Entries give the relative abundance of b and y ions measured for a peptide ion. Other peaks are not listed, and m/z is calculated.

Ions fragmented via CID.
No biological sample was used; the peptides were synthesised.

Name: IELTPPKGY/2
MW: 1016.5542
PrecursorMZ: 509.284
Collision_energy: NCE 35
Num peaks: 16
239.10 2 y2
243.13 51 b2
281.16 3 y5^2
356.22 19 b3
388.22 5 y7^2
418.75 1 b8^2
452.74 5 y8^2
457.27 50 b4
464.25 19 y4
554.32 1 b5
561.30 100 y5
662.35 39 y6
775.43 75 y7
779.47 2 b7
836.49 2 b8
904.48 2 y8

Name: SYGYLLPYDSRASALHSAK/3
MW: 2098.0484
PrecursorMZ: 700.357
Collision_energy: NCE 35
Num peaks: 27
251.10 4 b2
308.12 5 b3
471.19 6 b4
514.29 11 y10^2
555.32 2 y5
571.80 2 y11^2
584.27 13 b5
626.36 2 y6
653.33 4 y12^2
658.32 3 b11^2
693.84 5 b12^2
737.35 1 b13^2
758.40 68 y14^2
772.87 2 b14^2
784.43 2 y8
794.41 2 b7
814.94 64 y15^2
829.41 1 b15^2
896.47 12 y16^2
897.94 5 b16^2
924.98 100 y17^2
940.53 1 y9
941.46 2 b17^2
957.47 1 b8
976.98 1 b18^2
1027.56 1 y10
1072.50 1 b9

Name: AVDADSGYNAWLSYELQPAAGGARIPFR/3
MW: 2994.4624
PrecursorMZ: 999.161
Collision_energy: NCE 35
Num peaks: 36
357.18 3 b4
408.75 2 y7^2
419.24 3 y3
437.26 6 y8^2
472.20 7 b5
472.77 6 y9^2
556.82 59 y11^2
559.24 6 b6
616.26 3 b7
620.85 11 y12^2
677.39 10 y13^2
741.91 16 y14^2
779.32 9 b8
823.44 19 y15^2
866.96 57 y16^2
893.36 4 b9
923.50 44 y17^2
964.40 12 b10
1016.54 65 y18^2
1052.06 39 y19^2
1109.08 80 y20^2
1112.63 1 y11
1150.48 5 b11
1190.61 47 y21^2
1219.12 92 y22^2
1262.64 100 y23^2
1263.56 68 b12
1289.12 3 b25^2
1320.15 88 y24^2
1350.60 2 b13
1353.78 1 y13
1355.67 25 y25^2
1411.18 1 b27^2
1413.19 79 y26^2
1755.79 2 b16
1883.84 7 b17

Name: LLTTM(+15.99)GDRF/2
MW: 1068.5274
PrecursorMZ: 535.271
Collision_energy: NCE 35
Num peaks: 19
166.09 1 y1
227.18 20 b2
321.14 1 y5^2
322.19 7 y2
328.22 7 b3
371.66 3 y6^2
422.19 42 y7^2
429.27 2 b4
437.21 3 y3
452.73 16 b8^2
478.73 6 y8^2
494.24 26 y4
576.31 5 b5
641.27 17 y5
742.32 22 y6
748.35 4 b7
843.37 100 y7
904.46 5 b8
956.45 3 y8

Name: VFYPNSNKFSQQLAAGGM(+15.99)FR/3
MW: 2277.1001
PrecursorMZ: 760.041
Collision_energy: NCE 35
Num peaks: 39
247.14 8 b2
322.19 2 y2
410.21 11 b3
419.72 2 y8^2
469.22 2 y3
483.74 2 y9^2
507.26 1 b4
526.24 15 y4
547.77 2 y10^2
583.27 65 y5
591.29 2 y11^2
592.79 1 b10^2
621.30 3 b5
654.30 60 y6
656.82 9 b11^2
664.82 4 y12^2
708.34 3 b6
720.85 26 b12^2
725.34 68 y7
728.87 10 y13^2
777.39 29 b13^2
785.89 3 y14^2
812.91 31 b14^2
822.38 5 b7
829.41 2 y15^2
838.42 13 y8
848.43 49 b15^2
876.94 16 b16^2
886.43 5 y16^2
905.45 4 b17^2
934.96 100 y17^2
950.47 4 b8
966.48 4 y9
978.97 4 b18^2
1016.49 34 y18^2
1052.50 3 b19^2
1097.54 2 b9
1184.57 2 b10
1312.63 3 b11

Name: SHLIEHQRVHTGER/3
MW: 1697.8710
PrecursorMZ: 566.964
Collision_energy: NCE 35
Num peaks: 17
225.10 16 b2
226.14 2 b4^2
338.18 13 b3
427.73 2 y7^2
451.27 2 b4
491.76 2 y8^2
501.27 2 b8^2
550.80 2 b9^2
560.29 10 y9^2
580.31 2 b5
599.29 2 y5
624.81 11 y10^2
681.36 55 y11^2
698.36 2 y6
717.37 1 b6
737.90 100 y12^2
762.89 6 b13^2

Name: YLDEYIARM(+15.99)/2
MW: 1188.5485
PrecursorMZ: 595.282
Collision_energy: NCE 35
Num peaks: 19
277.15 24 b2
322.15 19 y2
335.17 5 y5^2
392.18 17 b3
393.19 64 y3
399.69 1 y6^2
457.21 4 y7^2
506.28 58 y4
512.76 37 b8^2
513.75 6 y8^2
521.22 30 b4
669.34 39 y5
684.29 23 b5
797.37 22 b6
798.38 30 y6
868.41 13 b7
913.41 100 y7
1024.51 56 b8
1026.49 4 y8

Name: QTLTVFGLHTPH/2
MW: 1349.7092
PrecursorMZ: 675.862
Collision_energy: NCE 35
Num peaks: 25
230.11 6 b2
253.13 22 y2
331.17 3 y6^2
343.20 8 b3
354.18 19 y3
404.71 3 y7^2
444.25 14 b4
454.24 8 y8^2
491.24 28 y4
499.28 8 b9^2
504.77 8 y9^2
543.31 31 b5
561.31 36 y10^2
598.33 22 b11^2
604.32 58 y5
611.83 19 y11^2
661.34 58 y6
808.41 100 y7
860.49 3 b8
907.48 25 y8
997.55 28 b9
1008.53 31 y9
1098.59 17 b10
1121.61 14 y10
1195.65 19 b11

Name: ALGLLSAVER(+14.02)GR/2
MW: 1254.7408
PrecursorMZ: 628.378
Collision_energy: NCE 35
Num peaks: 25
185.13 14 b2
232.14 18 y2
242.15 95 b3
351.21 9 y6^2
355.23 79 b4
394.72 23 y7^2
402.26 96 y3
451.26 45 y8^2
468.32 28 b5
507.81 31 y9^2
512.81 17 b10^2
531.30 25 y4
536.32 100 y10^2
541.32 6 b11^2
555.35 14 b6
592.86 42 y11^2
701.41 22 y6
725.46 11 b8
788.44 57 y7
854.50 21 b9
901.52 28 y8
1014.61 18 y9
1024.61 20 b10
1071.63 20 y10
1081.64 28 b11

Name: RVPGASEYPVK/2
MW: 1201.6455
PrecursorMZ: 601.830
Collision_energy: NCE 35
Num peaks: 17
246.18 3 y2
256.18 6 b2
343.23 39 y3
349.19 1 b7^2
430.72 11 b8^2
474.25 3 y9^2
479.24 15 b9^2
481.29 4 b5
506.30 60 y4
528.78 2 b10^2
568.32 3 b6
697.36 100 b7
722.37 2 y6
860.43 99 b8
947.48 15 y9
1046.55 6 y10
1056.55 46 b10

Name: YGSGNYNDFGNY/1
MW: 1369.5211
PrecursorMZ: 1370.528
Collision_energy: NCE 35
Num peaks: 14
479.19 3 b5
615.24 2 y5
642.25 4 b6
729.28 5 y6
756.29 6 b7
871.32 24 b8
892.35 41 y7
1006.39 2 y8
1018.39 16 b9
1063.41 4 y9
1075.41 6 b10
1150.44 6 y10
1189.45 100 b11
1207.47 5 y11

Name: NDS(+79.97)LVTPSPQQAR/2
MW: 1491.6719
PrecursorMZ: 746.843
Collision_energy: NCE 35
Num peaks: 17
374.21 2 y3
397.08 1 b3
442.73 1 y8^2
510.16 4 b4
548.81 2 y10^2
599.33 12 y5
609.23 29 b5
632.31 1 y11^2
686.36 2 y6
689.82 5 y12^2
710.28 10 b6
783.41 88 y7
884.46 100 y8
894.36 2 b8
983.53 11 y9
1096.61 5 y10
1318.57 1 b12